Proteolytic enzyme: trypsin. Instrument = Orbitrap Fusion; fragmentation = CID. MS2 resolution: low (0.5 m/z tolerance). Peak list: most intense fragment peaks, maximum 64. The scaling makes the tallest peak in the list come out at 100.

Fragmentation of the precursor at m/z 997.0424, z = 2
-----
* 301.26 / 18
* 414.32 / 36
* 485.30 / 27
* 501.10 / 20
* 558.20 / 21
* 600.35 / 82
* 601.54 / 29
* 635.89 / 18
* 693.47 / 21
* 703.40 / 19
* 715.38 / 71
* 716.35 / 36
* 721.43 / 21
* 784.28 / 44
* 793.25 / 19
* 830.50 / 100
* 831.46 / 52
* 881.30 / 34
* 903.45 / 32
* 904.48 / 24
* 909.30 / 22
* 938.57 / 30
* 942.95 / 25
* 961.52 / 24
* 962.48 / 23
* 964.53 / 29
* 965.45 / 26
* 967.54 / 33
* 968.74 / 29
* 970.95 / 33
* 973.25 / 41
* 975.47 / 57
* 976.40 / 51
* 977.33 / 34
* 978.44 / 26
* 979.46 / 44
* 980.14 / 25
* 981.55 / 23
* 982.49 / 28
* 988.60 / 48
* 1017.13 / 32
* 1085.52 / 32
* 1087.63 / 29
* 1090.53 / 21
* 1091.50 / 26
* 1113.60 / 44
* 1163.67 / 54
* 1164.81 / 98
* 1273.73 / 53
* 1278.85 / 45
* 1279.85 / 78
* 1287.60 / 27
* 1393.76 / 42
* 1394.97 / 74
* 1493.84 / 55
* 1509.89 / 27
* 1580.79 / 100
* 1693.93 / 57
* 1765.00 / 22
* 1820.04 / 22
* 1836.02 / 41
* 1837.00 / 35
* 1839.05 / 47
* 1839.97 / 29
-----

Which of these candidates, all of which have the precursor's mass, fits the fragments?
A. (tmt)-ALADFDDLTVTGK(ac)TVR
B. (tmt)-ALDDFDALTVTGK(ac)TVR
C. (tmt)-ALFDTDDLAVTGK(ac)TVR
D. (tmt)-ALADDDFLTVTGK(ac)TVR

(tmt)-ALADDDFLTVTGK(ac)TVR, labeled D. b and y ions matched to peaks: 9 for A, 8 for B, 3 for C and 13 for D.

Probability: 99%
Assignments: 830.50 b6; 600.35 b4; 715.38 b5; 1163.67 y10; 831.46 b6 M+1; 1278.85 y11; 1393.76 y12; 716.35 b5 M+1; 414.32 b2; 903.45 y8; 601.54 b4 M+1; 485.30 b3; 904.48 y8 M+1; 1090.53 b8; 703.40 y6; 301.26 b1